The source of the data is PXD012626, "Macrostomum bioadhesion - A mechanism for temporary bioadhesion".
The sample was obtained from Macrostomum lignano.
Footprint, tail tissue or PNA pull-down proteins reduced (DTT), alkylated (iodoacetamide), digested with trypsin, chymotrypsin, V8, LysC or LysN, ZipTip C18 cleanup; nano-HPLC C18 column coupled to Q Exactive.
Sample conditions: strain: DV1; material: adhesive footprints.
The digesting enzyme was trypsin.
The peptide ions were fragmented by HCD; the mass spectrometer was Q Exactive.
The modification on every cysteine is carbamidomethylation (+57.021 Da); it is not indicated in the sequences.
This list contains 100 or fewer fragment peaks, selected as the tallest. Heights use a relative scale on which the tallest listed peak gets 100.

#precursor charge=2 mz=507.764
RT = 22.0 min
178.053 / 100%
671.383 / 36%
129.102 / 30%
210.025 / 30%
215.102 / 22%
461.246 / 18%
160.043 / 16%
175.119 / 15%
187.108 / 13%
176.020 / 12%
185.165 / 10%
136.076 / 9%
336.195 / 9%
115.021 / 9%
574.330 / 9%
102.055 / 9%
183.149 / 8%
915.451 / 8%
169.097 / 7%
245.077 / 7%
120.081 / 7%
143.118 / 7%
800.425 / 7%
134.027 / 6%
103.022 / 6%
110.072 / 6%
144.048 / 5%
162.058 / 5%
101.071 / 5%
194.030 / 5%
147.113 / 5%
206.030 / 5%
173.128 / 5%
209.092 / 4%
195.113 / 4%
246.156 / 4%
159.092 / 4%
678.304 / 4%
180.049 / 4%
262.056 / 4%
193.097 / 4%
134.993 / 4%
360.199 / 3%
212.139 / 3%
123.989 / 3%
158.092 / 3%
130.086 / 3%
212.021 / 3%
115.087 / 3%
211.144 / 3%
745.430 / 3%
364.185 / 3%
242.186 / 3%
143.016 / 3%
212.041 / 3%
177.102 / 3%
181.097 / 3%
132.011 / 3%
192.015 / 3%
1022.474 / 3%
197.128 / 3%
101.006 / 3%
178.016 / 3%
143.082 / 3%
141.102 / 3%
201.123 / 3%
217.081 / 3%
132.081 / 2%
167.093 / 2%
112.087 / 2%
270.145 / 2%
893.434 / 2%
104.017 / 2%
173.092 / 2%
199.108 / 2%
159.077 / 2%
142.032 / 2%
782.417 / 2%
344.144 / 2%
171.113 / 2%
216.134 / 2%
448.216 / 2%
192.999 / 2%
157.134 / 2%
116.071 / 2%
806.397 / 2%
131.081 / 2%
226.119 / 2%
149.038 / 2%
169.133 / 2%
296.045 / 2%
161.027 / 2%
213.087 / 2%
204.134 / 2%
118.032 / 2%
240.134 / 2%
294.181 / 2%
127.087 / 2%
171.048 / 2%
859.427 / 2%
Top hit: VDEPITNAR
Conf.: confident
Formula: C42H71N13O16
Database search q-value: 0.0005
Neutral mass: 1013.513 Da
Peaks accounted for: 102.055 [E immonium] | 112.087 [R-NH3 immonium] | 158.092 [y1-NH3+] | 175.119 [y1+] | 187.108 [a2+] | 215.102 [b2+] | 246.156 [y2+] | 336.195 [y6++] | 344.144 [b3+] | 360.199 [y3+] | 461.246 [y4+] | 574.330 [y5+] | 671.383 [y6+] | 782.417 [y7-H2O+] | 800.425 [y7+] | 915.451 [y8+]